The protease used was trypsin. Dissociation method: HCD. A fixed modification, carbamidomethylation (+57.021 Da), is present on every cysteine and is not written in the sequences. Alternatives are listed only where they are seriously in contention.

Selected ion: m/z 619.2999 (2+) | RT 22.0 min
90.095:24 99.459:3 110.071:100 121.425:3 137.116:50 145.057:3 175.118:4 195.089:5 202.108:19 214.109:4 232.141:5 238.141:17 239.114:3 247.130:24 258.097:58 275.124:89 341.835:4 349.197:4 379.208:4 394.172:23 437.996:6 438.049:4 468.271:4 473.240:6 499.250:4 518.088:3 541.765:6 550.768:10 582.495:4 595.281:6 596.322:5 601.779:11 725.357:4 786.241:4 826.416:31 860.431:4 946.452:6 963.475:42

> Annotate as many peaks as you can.
110.071  immonium H
175.118  y1
195.089  internal-HG
232.141  y2
239.114  internal-HT
247.130  a2
275.124  b2
394.172  b3-H2O
468.271  y4
473.240  y8-H2O²⁺
541.765  y9-H2O²⁺
550.768  y9²⁺
596.322  y5
725.357  y6
826.416  y7
946.452  y8-NH3
963.475  y8

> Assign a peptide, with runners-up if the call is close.
HHHTEQVHGR 99%